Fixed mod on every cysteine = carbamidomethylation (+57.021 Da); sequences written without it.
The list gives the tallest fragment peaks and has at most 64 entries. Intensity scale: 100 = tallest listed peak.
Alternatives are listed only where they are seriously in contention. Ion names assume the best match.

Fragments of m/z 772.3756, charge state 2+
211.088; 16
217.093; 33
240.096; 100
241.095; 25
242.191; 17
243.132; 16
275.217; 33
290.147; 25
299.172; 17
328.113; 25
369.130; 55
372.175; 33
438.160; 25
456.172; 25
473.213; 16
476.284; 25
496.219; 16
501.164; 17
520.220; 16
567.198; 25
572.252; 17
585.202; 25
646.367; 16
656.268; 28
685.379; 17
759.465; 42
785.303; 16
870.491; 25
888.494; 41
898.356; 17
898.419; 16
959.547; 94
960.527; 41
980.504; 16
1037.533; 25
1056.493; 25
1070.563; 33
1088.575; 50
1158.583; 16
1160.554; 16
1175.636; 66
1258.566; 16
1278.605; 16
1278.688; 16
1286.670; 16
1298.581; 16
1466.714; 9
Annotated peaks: b2 = 240.096, internal EL = 243.132, internal ELE = 372.175, b4-H2O = 438.160, b4 = 456.172, b5-H2O = 567.198, y5 = 646.367, y6 = 759.465, b7 = 785.303, y7-H2O = 870.491, y7 = 888.494, y8 = 959.547, y9-H2O = 1070.563, y9 = 1088.575, y10-NH3 = 1158.583, y10 = 1175.636, y11-H2O = 1286.670
Proposed sequence: (-17.03)-QQESEAELEELKK (prob. 99%)
Mods: cyclisation to pyroglutamate on the N-terminus
Formula: C65H106N16O27
Order not shown by the fragments: Q1-Q2, E9-K13

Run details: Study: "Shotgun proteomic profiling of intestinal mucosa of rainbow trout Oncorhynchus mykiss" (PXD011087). The sample was sourced from Oncorhynchus mykiss. Conditions of this sample: material: posterior intestinal mucosa; treatment: Yersinia ruckeri biotype 1 (CSF007-82) bath exposure; time: 3 days post exposure; extract: FASP tryptic digest. Digestion of the proteins employed trypsin. Instrument used: TripleTOF 5600.